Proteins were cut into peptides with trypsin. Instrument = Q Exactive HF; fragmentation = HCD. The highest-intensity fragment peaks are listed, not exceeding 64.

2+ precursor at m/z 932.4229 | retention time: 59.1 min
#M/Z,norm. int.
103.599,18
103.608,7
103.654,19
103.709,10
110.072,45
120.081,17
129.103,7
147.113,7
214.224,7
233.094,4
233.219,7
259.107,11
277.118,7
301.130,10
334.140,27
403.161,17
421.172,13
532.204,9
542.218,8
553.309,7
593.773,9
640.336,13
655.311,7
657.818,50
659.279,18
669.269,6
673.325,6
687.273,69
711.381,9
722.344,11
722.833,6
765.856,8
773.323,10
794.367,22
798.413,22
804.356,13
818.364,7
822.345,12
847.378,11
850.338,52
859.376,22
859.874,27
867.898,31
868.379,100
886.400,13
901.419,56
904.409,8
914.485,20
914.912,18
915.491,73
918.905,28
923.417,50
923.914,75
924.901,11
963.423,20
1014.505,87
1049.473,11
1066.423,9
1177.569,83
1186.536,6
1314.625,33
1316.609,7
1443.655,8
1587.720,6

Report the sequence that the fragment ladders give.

Neutral precursor mass: 1862.831 Da, from m/z 932.4229 at charge 2+.

y-ion ladder, read starting at the C-terminus, from H2O plus a proton (19.018):
y1 147.113: +128.095 = K
y(n) 553.309: +406.196 = a stretch that the mass alone does not identify
y(n) 640.336: +87.027 = S
y(n) 711.381: +71.045 = A
y(n) 798.413: +87.032 = S
y(n) 901.419: +103.006 = C
y(n) 1014.505: +113.086 = L/I
y(n) 1177.569: +163.064 = Y
y(n) 1314.625: +137.056 = H
y(n) 1443.655: +129.030 = E
y(n) 1587.720: +144.065 = perhaps G + S (order unknown)
Subtract the last y ion from the whole peptide (MH+): 276.12 = perhaps E + F (order unknown)

The b ions, taken from the N-terminus, build up from a proton (1.007):
b2 277.118: +276.111 = perhaps E + F (order unknown)
b3 334.140: +57.022 = G
b4 421.172: +87.032 = S
b6 687.273: +266.101 = perhaps E + H (order unknown)
b7 850.338: +163.065 = Y
b8 963.423: +113.085 = L/I
b9 1066.423: +103.000 = C

So far the sequence reads [276.111 Da]GSEHYLCSAS[406.196 Da]K, with masses in place of the unread parts. Read L as L or I.

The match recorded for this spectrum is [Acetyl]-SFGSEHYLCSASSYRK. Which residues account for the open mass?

The gap of 276.111 is [Acetyl]-SF, calculated 276.111.
The gap of 406.196 is SYR, calculated 406.196.
Peptide mass: 1862.826 Da (calculated).

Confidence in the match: 0.99
Peaks accounted for:
1014.51 y9
1177.57 y10
923.91 prec-NH3++
687.27 b6
901.42 y8
850.34 b7
657.82 y11++
923.42 prec-H2O++
110.07 Imm-H
1314.63 y11
867.90 y15++
334.14 b3
859.87 b15++ isotope
794.37 y14++
859.38 b15++
798.41 y7
963.42 b8
659.28 a6
120.08 Imm-F
403.16 b4-H2O
640.34 y5
421.17 b4
822.35 a7
259.11 b2-H2O
722.34 y12++
301.13 int HY
1066.42 b9
532.20 b5-H2O
711.38 y6
1443.66 y12
765.86 y13++
553.31 y4
129.10 y1-H2O
147.11 y1
277.12 b2
669.27 b6-H2O
1587.72 y14